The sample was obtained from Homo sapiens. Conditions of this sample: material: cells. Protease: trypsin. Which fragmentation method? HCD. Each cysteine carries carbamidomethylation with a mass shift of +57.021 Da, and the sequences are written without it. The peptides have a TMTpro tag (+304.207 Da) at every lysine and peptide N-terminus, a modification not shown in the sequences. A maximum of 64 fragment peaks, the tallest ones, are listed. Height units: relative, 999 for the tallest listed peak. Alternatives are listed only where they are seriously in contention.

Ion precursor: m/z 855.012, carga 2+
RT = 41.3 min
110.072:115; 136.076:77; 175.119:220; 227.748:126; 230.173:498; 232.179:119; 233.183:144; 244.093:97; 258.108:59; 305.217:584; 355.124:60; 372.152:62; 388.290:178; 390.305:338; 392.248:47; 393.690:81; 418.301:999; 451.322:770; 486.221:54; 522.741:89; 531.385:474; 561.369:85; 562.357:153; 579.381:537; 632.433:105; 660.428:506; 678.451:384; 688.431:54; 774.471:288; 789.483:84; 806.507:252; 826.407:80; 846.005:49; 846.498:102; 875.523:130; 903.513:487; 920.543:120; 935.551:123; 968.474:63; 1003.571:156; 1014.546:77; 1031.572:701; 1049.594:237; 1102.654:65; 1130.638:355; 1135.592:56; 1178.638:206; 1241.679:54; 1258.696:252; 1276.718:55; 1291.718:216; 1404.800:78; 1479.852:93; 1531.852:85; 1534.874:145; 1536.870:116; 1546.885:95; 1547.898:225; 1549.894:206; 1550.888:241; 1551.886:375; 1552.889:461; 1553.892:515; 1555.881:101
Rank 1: LLENEQVQK (confident)
Mods: only the fixed ones; Theoretical neutral mass: 1708.0016 Da; Intensity explained: 65%; Bonds covered: 8 of 8; Precursor neutral mass: 1708.009 Da
Fragment matches:
418.301 b1
451.322 y1
1031.572 b6
305.217 tag ion
579.381 y2
660.428 b3
903.513 b5
531.385 b2
678.451 y3
1130.638 b7
390.305 a1
774.471 b4
1258.696 b8
806.507 y4
1049.594 y6
1291.718 y8
1178.638 y7
1003.571 a6
562.357 y2-NH3
875.523 a5
935.551 y5
632.433 a3
846.498 precursor-NH3^2
244.093 int. EN
561.369 y2-H2O
789.483 y4-NH3
1014.546 b6-NH3
1102.654 a7
372.152 int. NEQ
258.108 int. EQ
486.221 int. LENE
1241.679 b8-NH3
846.005 precursor-H2O^2